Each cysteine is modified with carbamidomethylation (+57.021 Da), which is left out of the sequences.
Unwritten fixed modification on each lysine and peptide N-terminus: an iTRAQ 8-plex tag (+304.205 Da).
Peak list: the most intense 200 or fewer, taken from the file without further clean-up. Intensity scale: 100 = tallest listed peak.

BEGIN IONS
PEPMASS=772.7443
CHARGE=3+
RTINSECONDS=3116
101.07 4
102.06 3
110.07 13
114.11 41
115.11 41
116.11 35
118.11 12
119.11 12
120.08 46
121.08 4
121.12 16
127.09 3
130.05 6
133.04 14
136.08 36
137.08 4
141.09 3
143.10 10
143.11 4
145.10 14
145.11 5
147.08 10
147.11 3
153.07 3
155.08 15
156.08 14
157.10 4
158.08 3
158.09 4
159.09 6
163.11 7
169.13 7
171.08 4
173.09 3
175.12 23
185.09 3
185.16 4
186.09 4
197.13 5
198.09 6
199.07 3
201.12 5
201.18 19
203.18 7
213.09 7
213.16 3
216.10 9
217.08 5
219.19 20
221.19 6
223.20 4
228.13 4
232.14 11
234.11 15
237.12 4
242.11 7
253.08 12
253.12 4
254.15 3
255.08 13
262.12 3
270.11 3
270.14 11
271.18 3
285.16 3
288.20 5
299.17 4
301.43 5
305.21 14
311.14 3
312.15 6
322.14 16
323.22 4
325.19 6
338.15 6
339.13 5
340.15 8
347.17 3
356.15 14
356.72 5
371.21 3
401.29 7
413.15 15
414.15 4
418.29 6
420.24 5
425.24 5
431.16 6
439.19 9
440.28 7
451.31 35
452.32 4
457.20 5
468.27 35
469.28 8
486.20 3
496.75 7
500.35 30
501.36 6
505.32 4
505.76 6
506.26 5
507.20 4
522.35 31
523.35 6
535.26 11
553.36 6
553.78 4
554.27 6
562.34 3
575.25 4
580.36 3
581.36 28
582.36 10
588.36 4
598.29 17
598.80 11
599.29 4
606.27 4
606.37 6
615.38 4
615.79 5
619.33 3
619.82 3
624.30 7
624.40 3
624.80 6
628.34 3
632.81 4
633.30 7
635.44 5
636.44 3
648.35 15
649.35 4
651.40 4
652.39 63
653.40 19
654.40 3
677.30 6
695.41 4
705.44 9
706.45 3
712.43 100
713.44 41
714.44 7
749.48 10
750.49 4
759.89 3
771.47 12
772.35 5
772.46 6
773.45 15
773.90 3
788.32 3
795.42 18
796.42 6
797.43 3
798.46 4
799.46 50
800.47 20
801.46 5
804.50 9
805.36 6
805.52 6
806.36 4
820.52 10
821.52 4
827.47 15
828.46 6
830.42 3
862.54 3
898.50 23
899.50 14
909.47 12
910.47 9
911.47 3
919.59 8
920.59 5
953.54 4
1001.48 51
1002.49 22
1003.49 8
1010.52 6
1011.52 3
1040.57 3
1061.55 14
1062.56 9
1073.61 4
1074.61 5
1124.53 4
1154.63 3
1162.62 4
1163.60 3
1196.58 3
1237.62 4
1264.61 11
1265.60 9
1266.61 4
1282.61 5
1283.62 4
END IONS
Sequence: YIAFPGSNTYADPDVIIR
Match probability: 99%
Calculated monoisotopic mass: 2315.2105 Da
Precursor mass error: +0.3 ppm
Intensity explained: 43%
Source protein: Putative basement membrane-specific heparan sulfate proteoglycan core protein isoform X11 (C7M84_005268, A0A3R7SUV3)
Protein positions: 430-447
Protein's organism: Penaeus vannamei
Precursor neutral mass: 2315.211 Da
Peak labels: 114.11 = tag reporter; 115.11 = tag reporter; 116.11 = tag reporter; 118.11 = tag reporter; 119.11 = tag reporter; 121.12 = tag reporter; 136.08 = Imm-Y; 137.08 = Imm-Y iso1; 158.09 = y1-NH3; 175.12 = y1; 242.11 = internal-PGS; 271.18 = y2-NH3; 288.20 = y2; 305.21 = cleaved tag; 312.15 = internal-PDV; 356.15 = internal-PGSN; 356.72 = y6 2+; 401.29 = y3; 425.24 = internal-PDVI; 440.28 = a1; 457.20 = internal-PGSNT; 468.27 = b1; 469.28 = b1 iso1; 500.35 = y4; 501.36 = y4 iso1; 553.36 = a2; 581.36 = b2; 582.36 = b2 iso1; 615.38 = y5; 624.40 = a3; 652.39 = b3; 653.40 = b3 iso1; 654.40 = b3 iso2; 695.41 = y6-NH3; 712.43 = y6; 713.44 = y6 iso1; 714.44 = y6 iso2; 771.47 = a4; 799.46 = b4; 800.47 = b4 iso1; 801.46 = b4 iso2; 827.47 = y7; 898.50 = y8; 899.50 = y8 iso1; 953.54 = b6; 1040.57 = b7; 1061.55 = y9; 1062.56 = y9 iso1
Probable co-eluting peptide: DDLFNTNASIVANLAK [z=3] - 451.31 = y1; 522.35 = y2; 535.26 = b2; 635.44 = y3; 648.35 = b3; 749.48 = y4; 795.42 = b4; 820.52 = y5; 919.59 = y6; 1282.61 = b9

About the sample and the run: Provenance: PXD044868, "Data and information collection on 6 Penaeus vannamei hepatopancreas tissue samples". The specimen is from Penaeus vannamei. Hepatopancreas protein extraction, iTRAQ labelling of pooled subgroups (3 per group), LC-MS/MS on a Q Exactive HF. Sample conditions: material: hepatopancreas; treatment: white spot syndrome virus infection; time: 12 h post infection. Proteins were cut into peptides with trypsin. Instrument: Q Exactive HF.